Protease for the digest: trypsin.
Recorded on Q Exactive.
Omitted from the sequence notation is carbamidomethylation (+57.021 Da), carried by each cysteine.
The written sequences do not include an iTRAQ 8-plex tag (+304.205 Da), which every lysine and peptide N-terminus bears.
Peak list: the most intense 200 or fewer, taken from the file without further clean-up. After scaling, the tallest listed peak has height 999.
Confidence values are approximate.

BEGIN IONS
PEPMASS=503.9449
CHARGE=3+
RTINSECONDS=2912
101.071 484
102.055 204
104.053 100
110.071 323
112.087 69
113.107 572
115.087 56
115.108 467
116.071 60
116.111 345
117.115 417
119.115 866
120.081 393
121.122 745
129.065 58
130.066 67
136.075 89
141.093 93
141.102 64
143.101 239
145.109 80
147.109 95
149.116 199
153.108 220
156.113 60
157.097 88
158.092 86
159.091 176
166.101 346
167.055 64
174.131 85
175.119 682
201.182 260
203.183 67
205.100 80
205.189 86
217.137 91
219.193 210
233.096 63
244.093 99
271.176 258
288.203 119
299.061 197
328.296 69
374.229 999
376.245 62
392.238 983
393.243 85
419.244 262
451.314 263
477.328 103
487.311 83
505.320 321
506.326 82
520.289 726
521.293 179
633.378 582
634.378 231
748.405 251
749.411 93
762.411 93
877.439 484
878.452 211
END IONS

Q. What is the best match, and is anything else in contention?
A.
- SLQDELTMLR | 0.99

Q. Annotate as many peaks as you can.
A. 101.07 Q immonium; 102.06 E immonium; 104.05 M immonium; 112.09 R-NH3 immonium; 113.11 reporter ion; 115.11 reporter ion; 116.11 reporter ion; 117.12 reporter ion; 119.12 reporter ion; 121.12 reporter ion; 158.09 y1-NH3; 175.12 y1; 205.10 int TM-CO; 233.10 int TM; 244.09 int QD; 271.18 y2-NH3; 288.20 y2; 392.24 b1; 393.24 b1 isotope; 419.24 y3; 477.33 a2; 487.31 b2-H2O; 520.29 y4; 521.29 y4 isotope; 633.38 b3; 634.38 b3 isotope; 748.41 b4; 749.41 b4 isotope; 762.41 y6; 877.44 y7

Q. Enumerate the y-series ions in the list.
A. y1, y2, y3, y4, y6 and y7.

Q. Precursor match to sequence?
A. We calculate m/z 503.9465, so the error is -3.1 ppm.

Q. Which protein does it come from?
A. Periplakin (ppl, E9JLM5), residues 40 to 49.